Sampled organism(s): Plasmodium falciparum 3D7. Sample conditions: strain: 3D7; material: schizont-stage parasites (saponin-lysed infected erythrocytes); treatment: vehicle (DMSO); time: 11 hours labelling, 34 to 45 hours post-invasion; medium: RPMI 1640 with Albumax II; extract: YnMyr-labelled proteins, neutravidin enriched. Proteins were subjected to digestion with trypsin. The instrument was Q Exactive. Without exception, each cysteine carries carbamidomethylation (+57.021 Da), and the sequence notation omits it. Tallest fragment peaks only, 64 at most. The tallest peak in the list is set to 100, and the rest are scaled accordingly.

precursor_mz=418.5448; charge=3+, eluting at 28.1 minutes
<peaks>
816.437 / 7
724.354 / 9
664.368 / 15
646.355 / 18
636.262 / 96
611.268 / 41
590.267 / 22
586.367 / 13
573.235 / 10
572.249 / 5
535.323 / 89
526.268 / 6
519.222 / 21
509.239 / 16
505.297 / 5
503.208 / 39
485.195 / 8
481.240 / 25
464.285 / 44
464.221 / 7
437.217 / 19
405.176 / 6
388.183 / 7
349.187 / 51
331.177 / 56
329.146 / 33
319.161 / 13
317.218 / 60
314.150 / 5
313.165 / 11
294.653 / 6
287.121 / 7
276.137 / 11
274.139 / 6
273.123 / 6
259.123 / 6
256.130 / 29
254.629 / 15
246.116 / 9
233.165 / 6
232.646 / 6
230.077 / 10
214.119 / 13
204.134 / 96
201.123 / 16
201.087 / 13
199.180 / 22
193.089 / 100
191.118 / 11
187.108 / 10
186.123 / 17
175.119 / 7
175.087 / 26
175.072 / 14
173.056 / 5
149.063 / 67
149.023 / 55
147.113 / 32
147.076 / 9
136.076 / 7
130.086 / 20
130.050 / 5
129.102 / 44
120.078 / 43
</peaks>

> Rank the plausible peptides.
1. M(ox)KENAEAFLGK, 99%

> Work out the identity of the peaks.
120.078 = F immonium, 129.102 = y1-H2O+, 130.086 = y1-NH3+, 147.113 = y1+, 186.123 = y2-H2O+, 187.108 = y2-NH3+, 204.134 = y2+, 232.646 = y4++, 276.137 = b2+, 287.121 = b5-NH3++, 317.218 = y3+, 405.176 = b3+, 464.285 = y4+, 481.240 = y9-NH3++, 519.222 = b4+, 535.323 = y5+, 572.249 = b5-H2O+, 573.235 = b5-NH3+, 590.267 = b5+, 646.355 = y6-H2O+, 664.368 = y6+